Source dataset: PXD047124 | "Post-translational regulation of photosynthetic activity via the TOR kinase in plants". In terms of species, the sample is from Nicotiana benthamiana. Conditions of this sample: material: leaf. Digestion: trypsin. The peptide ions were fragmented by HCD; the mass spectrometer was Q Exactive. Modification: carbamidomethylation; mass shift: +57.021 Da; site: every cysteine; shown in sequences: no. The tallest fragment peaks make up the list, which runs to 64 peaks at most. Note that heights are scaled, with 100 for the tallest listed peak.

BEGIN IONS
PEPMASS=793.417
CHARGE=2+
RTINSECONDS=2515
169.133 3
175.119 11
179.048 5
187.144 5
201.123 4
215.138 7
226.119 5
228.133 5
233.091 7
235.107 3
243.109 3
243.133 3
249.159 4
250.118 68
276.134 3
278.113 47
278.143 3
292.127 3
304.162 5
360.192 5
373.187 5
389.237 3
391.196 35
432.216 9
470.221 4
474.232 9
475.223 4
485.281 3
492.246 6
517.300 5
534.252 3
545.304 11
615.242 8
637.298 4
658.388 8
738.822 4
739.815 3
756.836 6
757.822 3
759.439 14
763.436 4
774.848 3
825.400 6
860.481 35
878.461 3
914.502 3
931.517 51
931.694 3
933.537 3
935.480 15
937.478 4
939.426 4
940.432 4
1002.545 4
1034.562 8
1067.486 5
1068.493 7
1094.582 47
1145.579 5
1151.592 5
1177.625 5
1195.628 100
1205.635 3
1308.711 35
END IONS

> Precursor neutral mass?
Subtract 1.00728 from the m/z and multiply the result by 2: 1584.819 Da.

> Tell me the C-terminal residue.
R, arginine.

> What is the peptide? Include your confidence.
NYITYATTLLQER
Confidence: 99%

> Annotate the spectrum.
y1 = 175.119; int. IT-CO = 187.144; int. IT = 215.138; int. YA = 235.107; a2 = 250.118; b2 = 278.113; y2 = 304.162; b3-H2O = 373.187; b3 = 391.196; y3 = 432.216; b4-H2O = 474.232; b4-NH3 = 475.223; b4 = 492.246; y4 = 545.304; b5-H2O = 637.298; y5 = 658.388; y6 = 759.439; y7 = 860.481; y8 = 931.517; y9 = 1094.582; y10-H2O = 1177.625; y10 = 1195.628; y11 = 1308.711
Apparently also in the isolation window: YQAHDPLNQFQVGDFVQLEK, charge 3, m/z 792.72; its peaks: b2 = 292.127; y3 = 389.237; y4 = 517.300; y6 = 763.436; y7 = 878.461; y8 = 935.480; b8 = 939.426; b9 = 1067.486